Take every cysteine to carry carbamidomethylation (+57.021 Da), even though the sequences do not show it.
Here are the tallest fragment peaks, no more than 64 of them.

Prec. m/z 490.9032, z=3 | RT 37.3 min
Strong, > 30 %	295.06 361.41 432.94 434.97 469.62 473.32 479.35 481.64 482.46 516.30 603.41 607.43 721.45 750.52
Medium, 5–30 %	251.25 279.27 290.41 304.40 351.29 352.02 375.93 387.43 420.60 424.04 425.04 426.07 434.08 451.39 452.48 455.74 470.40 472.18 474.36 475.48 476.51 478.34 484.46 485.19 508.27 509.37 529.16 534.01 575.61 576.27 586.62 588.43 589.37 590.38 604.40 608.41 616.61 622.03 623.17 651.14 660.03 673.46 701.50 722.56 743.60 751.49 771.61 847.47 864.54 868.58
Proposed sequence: HPDASVNFSEFSK[Label:13C(6)]
Assignment confidence: confident
Other contenders: -
Modified residues: a heavy SILAC label on K13; Molecular formula: C59[13C]6H93N17O22; Precursor mass error: -0.3 ppm; Matched intensity: 48%; Cleavages seen: 8 of 12; From protein: High mobility group protein B1 (HMGB1, P09429); Position in protein: 31-43; Species: Homo sapiens; Stretches of unproven order: H1-S5
Interpreted peaks:
b6++: 304.40
b7++: 361.41
y6++: 375.93
y3: 387.43
y7++: 432.94
b8++: 434.97
b9++: 478.34
precursor-H2O+++: 485.19
b5: 508.27
b5 13C: 509.37
y4: 516.30
b10-H2O++: 534.01
y5: 603.41
y5 13C: 604.40
b6: 607.43
b6 13C: 608.41
b11++: 616.61
b12++: 660.03
b7: 721.45
b7 13C: 722.56
y6: 750.52
y6 13C: 751.49
y7: 864.54
b8: 868.58

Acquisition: Biological source: Homo sapiens. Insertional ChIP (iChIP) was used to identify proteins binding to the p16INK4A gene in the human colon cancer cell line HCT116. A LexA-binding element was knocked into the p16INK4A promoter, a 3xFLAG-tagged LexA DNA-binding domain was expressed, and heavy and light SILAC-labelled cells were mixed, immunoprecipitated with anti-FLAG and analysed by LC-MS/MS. Sample conditions: strain: HCT116; material: cells; treatment: anti-FLAG immunoprecipitation (iChIP of p16INK4A locus). Enzymatic digestion was performed using trypsin. Mass spectrometer LTQ Orbitrap Velos, fragmentation CID. MS2 resolution: low (0.5 m/z tolerance).